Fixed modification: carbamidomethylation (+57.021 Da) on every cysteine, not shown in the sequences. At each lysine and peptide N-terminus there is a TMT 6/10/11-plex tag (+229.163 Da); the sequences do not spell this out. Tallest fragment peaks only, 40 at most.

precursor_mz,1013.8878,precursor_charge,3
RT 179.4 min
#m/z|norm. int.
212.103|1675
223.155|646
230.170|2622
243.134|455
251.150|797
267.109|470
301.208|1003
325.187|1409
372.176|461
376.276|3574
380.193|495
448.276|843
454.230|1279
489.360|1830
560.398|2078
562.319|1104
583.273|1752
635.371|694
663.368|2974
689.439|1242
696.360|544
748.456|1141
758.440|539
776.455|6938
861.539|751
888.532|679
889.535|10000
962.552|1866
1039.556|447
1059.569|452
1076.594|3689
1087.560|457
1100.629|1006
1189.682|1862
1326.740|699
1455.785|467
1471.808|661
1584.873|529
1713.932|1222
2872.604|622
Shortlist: {"AFNTLLPNLEEIEHLNWSEALK": 0.99}
Precursor mass error: -2.2 ppm
Intensity explained: 97%
Bonds covered: 17 of 21
Order taken from the database: P7-N8, L9-E11, W17-S18
Assigned peaks:
212.10,internal PN
223.16,internal HL-28
230.17,cleaved tag
243.13,internal LE
251.15,internal HL
267.11,internal EH
301.21,b1
325.19,internal LPN
372.18,internal LEE
376.28,y1
380.19,internal IEH
448.28,b2
454.23,internal PNLE
489.36,y2
560.40,y3
562.32,b3
583.27,internal PNLEE
635.37,a4
663.37,b4
689.44,y4
696.36,internal PNLEEI
748.46,a5
758.44,b5-18
776.46,b5
861.54,a6
889.54,b6
962.55,y6
1039.56,b16(2+)
1059.57,y7-17
1076.59,y7
1100.63,b8
1189.68,y8
1326.74,y9
1455.79,y10
1471.81,b11
1584.87,b12
1713.93,b13

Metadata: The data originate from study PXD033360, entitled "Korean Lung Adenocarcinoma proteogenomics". The sample material stems from Homo sapiens. Sample conditions: material: lung tissue; clinical group: never-smoker lung adenocarcinoma without EGFR or ALK alteration; extract: tryptic peptides, high-pH reversed-phase fraction, global proteome; fraction: 7. The proteins had been digested by trypsin. Fragmentation: HCD; instrument: Q Exactive.